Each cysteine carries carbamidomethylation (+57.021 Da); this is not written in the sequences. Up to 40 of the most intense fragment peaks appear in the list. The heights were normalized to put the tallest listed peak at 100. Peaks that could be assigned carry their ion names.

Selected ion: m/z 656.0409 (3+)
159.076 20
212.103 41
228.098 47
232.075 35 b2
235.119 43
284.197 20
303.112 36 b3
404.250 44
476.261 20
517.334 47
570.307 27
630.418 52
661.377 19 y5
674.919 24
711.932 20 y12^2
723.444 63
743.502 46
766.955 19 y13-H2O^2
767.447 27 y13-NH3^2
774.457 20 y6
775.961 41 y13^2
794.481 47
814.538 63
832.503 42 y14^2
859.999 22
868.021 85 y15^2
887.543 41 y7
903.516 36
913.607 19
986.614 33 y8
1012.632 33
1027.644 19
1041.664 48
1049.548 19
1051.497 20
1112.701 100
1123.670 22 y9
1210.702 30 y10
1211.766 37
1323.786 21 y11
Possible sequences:
* ACAIQVLSHVLLNFKPR (99%)
Chemical formula: C89H148N26O22S | Precursor error: +1.3 ppm | Intensity explained: 34% | Cleavages seen: 11 of 16 | Precursor neutral mass: 1965.101 Da | Residues the ladder does not order: A1-C2, N13-R17

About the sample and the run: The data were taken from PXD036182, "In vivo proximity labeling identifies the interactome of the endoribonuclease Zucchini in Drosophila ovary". Sample organism: Drosophila melanogaster. Recorded for this sample: material: ovary; genotype: transgenic Zucchini-TurboID; treatment: bait: Zucchini-TurboID; extract: streptavidin-enriched biotinylated peptides. The protease here was trypsin. Instrument: Orbitrap Eclipse; fragmentation: HCD.